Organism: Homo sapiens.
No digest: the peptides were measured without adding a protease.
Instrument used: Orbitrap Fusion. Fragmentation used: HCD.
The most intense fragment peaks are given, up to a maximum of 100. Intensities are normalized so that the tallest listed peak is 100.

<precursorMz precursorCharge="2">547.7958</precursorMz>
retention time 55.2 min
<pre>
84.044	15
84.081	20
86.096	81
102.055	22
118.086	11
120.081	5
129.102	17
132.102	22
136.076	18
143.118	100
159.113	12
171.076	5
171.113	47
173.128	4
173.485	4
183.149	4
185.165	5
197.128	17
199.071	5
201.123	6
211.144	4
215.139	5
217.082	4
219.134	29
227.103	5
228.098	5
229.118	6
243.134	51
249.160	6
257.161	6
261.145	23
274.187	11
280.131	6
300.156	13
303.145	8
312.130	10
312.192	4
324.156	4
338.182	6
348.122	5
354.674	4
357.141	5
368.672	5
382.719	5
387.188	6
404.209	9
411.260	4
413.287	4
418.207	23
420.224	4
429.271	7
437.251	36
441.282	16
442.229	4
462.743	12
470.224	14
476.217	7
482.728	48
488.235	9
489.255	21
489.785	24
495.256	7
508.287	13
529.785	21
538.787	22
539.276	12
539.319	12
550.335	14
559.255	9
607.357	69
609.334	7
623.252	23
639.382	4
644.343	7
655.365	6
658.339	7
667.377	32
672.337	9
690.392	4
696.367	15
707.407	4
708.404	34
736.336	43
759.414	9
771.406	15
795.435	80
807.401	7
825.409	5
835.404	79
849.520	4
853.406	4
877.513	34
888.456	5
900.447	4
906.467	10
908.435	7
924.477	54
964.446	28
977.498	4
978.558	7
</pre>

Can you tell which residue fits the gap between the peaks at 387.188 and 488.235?
The match is threonine (T): gap 101.047, residue mass 101.048.

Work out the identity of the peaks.
mz,ion
118.086,y1+
274.187,y2+
437.251,y3+
550.335,y4+
607.357,y5+
708.404,y6+
795.435,y7+
924.477,y8+
462.743,y8++
171.113,b2+
300.156,b3+
387.188,b4+
488.235,b5+
658.339,b7+
977.498,b9+
489.255,b9++
257.161,y2-NH3+
420.224,y3-NH3+
690.392,y6-H2O+
906.467,y8-H2O+
470.224,b5-H2O+
143.118,a2+
538.787,precursor-H2O++
199.071,internal-ES-H2O
215.139,internal-LE-CO
217.082,internal-ES
243.134,internal-LE
84.044,imm E-H2O
86.096,imm L/I
102.055,imm E
136.076,imm Y

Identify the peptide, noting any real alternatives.
GLESTGIYRV
How sure: firm

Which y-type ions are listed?
y1, y2, y3, y4, y5, y6, y7 and y8.